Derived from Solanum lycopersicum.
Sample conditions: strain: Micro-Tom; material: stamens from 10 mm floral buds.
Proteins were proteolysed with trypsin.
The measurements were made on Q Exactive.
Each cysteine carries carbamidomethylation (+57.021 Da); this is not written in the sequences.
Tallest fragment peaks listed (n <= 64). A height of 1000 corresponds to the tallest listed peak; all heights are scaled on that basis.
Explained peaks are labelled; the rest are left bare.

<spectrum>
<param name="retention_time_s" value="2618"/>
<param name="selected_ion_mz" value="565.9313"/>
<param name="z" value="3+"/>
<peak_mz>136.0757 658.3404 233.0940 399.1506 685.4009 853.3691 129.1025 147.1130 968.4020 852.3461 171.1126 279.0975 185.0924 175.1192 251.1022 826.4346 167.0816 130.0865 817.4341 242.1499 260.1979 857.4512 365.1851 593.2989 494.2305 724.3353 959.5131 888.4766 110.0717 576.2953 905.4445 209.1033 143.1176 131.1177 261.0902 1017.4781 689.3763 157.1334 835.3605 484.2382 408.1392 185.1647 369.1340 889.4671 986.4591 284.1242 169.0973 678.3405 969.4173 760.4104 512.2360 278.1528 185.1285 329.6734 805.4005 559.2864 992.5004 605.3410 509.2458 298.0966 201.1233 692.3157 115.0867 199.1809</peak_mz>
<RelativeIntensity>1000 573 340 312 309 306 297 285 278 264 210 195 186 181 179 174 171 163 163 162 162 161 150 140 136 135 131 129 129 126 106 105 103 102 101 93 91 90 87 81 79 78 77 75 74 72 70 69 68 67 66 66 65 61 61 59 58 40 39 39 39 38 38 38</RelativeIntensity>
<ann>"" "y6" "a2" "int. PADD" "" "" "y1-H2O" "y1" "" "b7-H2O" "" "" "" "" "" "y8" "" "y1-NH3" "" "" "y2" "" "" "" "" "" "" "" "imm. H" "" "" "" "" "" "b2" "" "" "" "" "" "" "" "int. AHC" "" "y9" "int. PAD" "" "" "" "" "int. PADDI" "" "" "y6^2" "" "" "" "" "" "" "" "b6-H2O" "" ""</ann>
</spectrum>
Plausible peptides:
* EMIQAHCPAPADDIK (90%)
Calculated mass: 1694.7756 Da
Precursor error: -2.1 ppm
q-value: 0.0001
Protein's organism: Solanum lycopersicum
Neutral mass: 1694.772 Da